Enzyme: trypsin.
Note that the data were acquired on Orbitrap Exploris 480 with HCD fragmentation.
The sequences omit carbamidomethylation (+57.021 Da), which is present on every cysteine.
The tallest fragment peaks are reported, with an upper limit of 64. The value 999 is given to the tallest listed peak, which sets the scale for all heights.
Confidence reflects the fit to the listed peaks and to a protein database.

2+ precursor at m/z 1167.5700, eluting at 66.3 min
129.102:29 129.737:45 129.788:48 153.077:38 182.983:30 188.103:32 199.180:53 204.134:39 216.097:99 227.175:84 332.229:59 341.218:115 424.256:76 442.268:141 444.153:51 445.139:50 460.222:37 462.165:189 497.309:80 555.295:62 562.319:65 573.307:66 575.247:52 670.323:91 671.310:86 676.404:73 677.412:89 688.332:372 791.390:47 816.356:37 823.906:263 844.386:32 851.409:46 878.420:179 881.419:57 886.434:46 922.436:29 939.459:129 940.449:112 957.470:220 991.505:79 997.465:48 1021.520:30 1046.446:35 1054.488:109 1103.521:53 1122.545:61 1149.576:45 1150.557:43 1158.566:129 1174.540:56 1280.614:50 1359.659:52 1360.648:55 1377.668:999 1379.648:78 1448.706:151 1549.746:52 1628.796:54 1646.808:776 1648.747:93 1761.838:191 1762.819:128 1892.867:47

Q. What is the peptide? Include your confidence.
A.
  LLNTMDPTAPGTMISNDTEKGK | 99%

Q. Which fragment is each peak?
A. 204.134 [y2+] | 332.229 [y3+] | 562.319 [y5+] | 791.390 [y7+] | 878.420 [y8+] | 991.505 [y9+] | 1122.545 [y10+] | 1280.614 [y12+] | 1377.668 [y13+] | 1448.706 [y14+] | 1549.746 [y15+] | 1646.808 [y16+] | 823.906 [y16++] | 1761.838 [y17+] | 881.419 [y17++] | 1892.867 [y18+] | 997.465 [y19++] | 1054.488 [y20++] | 227.175 [b2+] | 341.218 [b3+] | 442.268 [b4+] | 573.307 [b5+] | 688.332 [b6+] | 886.434 [b8+] | 957.470 [b9+] | 129.102 [y1-H2O+] | 1359.659 [y13-H2O+] | 1360.648 [y13-NH3+] | 1628.796 [y16-H2O+] | 424.256 [b4-H2O+] | 555.295 [b5-H2O+] | 670.323 [b6-H2O+] | 671.310 [b6-NH3+] | 939.459 [b9-H2O+] | 940.449 [b9-NH3+] | 199.180 [a2+] | 1158.566 [parent-H2O++] | 188.103 [int NT-CO] | 216.097 [int NT] | 460.222 [int LNTM] | 462.165 [int NTMD]